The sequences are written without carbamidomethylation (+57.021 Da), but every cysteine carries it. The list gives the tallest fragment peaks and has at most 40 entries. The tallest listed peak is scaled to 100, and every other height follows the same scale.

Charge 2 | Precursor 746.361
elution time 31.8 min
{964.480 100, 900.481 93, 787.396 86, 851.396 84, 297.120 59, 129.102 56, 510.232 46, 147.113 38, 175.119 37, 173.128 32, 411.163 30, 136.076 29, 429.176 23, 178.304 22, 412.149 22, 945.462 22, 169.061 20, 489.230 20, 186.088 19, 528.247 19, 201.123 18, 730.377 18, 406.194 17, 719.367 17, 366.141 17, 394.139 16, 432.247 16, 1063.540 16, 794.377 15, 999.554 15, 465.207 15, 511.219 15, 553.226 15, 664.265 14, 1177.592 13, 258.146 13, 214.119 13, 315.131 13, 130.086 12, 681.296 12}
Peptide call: EGQNVIGLQM(ox)GSN(deam)K
Confidence: 98%
Molecular formula: C60H102N18O24S | Calculated monoisotopic mass: 1490.7035 Da | Bonds covered: 9 of 13 | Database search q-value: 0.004 | Residues the ladder does not order: E1-Q3, G11-N13
Matched peaks:
{964.480 100 [y(9)], 900.481 93 [y(9)-64], 787.396 86 [y(8)-64], 851.396 84 [y(8)], 297.120 59 [b(3)-18], 129.102 56 [y(1)-18], 510.232 46 [b(5)-18], 147.113 38 [y(1)], 175.119 37 [?], 173.128 32 [?], 411.163 30 [b(4)-18], 136.076 29 [?], 429.176 23 [b(4)], 178.304 22 [?], 412.149 22 [b(4)-17], 945.462 22 [?], 169.061 20 [b(2)-18], 489.230 20 [y(5)-64], 186.088 19 [int. GQ], 528.247 19 [b(5)], 201.123 18 [?], 730.377 18 [y(7)-64], 406.194 17 [y(4)], 719.367 17 [?], 366.141 17 [?], 394.139 16 [?], 432.247 16 [?], 1063.540 16 [y(10)], 794.377 15 [y(7)], 999.554 15 [y(10)-64], 465.207 15 [?], 511.219 15 [b(5)-17], 553.226 15 [y(5)], 664.265 14 [y(6)-17], 1177.592 13 [y(11)], 258.146 13 [?], 214.119 13 [int. NV], 315.131 13 [b(3)], 130.086 12 [y(1)-17], 681.296 12 [y(6)]}

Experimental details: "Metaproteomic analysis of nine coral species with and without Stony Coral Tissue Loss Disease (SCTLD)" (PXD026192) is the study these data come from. Recorded for this sample: organism: Meandrina meandrites; material: coral nubbin (tissue with skeleton). The proteins were cleaved with trypsin. Acquisition instrument: Orbitrap Fusion Lumos.